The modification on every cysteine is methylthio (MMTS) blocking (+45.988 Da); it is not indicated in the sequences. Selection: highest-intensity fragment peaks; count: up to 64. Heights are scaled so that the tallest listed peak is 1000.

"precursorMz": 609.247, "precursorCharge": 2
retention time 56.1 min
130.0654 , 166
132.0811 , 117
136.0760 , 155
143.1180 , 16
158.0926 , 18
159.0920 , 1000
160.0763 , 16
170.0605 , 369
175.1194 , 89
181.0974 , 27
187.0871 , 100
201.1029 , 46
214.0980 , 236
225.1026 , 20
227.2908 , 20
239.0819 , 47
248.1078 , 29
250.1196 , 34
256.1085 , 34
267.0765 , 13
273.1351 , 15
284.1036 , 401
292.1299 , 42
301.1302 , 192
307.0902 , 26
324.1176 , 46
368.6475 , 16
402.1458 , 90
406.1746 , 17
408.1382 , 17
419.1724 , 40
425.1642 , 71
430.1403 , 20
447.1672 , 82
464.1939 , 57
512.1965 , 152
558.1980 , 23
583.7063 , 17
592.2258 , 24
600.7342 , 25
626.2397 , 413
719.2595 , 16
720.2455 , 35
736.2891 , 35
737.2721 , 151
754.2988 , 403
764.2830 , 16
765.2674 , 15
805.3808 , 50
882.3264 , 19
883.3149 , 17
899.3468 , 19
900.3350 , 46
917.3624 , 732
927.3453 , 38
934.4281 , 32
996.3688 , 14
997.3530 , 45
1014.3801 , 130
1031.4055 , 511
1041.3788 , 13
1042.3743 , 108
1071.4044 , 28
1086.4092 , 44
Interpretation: WNYQNSTCR, high, 99%
PTMs: only the fixed ones
Chemical formula: C50H72N16O16S2
Monoisotopic mass: 1216.4754 Da
Bonds covered: 8 of 8
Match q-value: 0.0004
Precursor neutral mass: 1216.479 Da
Residues the ladder does not order: none
Peak identities:
159.0920: immonium W
917.3624: y7
1031.4055: y8
626.2397: y5
754.2988: y6
284.1036: b2-NH3
301.1302: b2
136.0760: immonium Y
512.1965: y4
737.2721: y6-NH3
1014.3801: y8-NH3
175.1194: y1
447.1672: b3-NH3
425.1642: y3
464.1939: b3
900.3350: y7-NH3
324.1176: y2
292.1299: internal YQ
736.2891: y6-H2O
307.0902: y2-NH3
600.7342: precursor-NH3^2+
899.3468: y7-H2O
158.0926: y1-NH3
406.1746: internal NYQ
408.1382: y3-NH3
368.6475: y6-H2O^2+
273.1351: a2

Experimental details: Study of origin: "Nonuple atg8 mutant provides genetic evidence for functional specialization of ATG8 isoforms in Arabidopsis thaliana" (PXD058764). The biological source of the sample is Arabidopsis thaliana. The sample: strain: Col-0; material: seedlings, 7-day-old; extract: streptavidin pull-down of biotinylated proteins, on-bead trypsin digest. The sample was digested using trypsin. Peptides were fragmented with HCD and the spectra were recorded on Orbitrap Exploris 480.